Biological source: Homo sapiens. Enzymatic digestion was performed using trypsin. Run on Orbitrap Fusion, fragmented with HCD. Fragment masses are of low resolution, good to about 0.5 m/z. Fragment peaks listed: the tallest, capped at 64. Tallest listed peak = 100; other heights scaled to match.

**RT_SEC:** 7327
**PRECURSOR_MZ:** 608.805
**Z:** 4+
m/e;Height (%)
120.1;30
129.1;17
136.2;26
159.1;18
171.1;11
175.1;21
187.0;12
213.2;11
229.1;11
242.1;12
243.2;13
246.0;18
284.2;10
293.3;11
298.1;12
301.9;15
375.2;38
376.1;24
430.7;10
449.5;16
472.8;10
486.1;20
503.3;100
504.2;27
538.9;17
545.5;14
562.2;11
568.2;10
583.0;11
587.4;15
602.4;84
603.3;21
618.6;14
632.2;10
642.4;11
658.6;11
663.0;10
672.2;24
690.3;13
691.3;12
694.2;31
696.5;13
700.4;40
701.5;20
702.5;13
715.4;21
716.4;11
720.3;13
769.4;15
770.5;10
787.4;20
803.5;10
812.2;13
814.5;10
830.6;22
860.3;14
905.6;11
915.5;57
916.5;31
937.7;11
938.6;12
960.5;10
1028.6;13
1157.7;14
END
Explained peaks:
  175.1 y1 +R
  246.0 y2 +A
  375.2 y3 +E
  503.3 y4 +Q
  602.4 y5 +V
  301.9 y5^2
  715.4 y6 +I
  830.6 y7 +D
  242.1 b2 +KL
  587.4 b5 +ETD
  700.4 b6 +I
  787.4 b7 +S
  915.5 b8 +Q
  1028.6 b9 +I
  672.2 b12^2 +QGE
  663.0 b12-H2O^2
  504.2 y4 M+1
  603.3 y5 M+1
  701.5 b6 M+1
  716.4 y6 M+1
  916.5 b8 M+1
ID: KLETDISQIQGEMEDIVQEAR [high]
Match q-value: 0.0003
Source protein: Myosin-4 (MYH4, Q9Y623)
Location: 1733-1753
Species: Homo sapiens
Measured neutral mass: 2431.191 Da